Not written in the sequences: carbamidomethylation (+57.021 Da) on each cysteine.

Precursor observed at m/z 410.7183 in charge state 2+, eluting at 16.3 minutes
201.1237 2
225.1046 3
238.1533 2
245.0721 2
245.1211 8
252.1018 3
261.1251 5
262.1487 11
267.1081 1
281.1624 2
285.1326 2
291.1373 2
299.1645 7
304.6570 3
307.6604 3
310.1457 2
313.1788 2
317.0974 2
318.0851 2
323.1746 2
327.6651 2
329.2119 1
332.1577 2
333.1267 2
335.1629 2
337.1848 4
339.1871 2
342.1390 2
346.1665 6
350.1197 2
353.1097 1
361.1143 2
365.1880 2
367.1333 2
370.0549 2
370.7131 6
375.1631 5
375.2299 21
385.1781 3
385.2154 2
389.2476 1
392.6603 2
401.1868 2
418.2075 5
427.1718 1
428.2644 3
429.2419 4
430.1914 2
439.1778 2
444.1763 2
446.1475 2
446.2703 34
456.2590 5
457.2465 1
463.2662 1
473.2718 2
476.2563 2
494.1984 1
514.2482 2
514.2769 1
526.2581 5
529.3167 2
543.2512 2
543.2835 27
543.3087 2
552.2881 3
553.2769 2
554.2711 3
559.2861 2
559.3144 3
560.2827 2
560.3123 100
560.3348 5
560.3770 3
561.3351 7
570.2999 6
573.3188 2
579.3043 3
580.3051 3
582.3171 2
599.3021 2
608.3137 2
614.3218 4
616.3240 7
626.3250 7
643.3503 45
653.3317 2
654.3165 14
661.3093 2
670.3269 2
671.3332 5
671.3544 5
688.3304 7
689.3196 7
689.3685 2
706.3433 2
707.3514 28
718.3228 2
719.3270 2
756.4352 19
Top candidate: LM(+15.99)NAISR, probability 0.98
Modifications: oxidation on M2
Precursor mass error: -6.4 ppm
Share of listed intensity explained: 52%
Organism: Caulobacter vibrioides
Cleavage: one end was not made by the enzyme
Residues whose order the peaks leave open: S6-R7
Annotation:
y5	560.3123
y6-CH4SO	643.3503
y4	446.2703
y6	707.3514
y5-NH3	543.2835
y3	375.2299
y2	262.1487
y2-NH3	245.1211
b3	375.1631
b2	261.1251
y4-NH3	429.2419
y4-H2O	428.2644
b5	559.2861
b6-CH4SO	582.3171
internal IS	201.1237

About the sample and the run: Origin (species): Caulobacter vibrioides NA1000. Sample conditions: strain: NA1000; medium: PYE. Proteins were proteolysed with trypsin. Spectrometer: timsTOF Pro.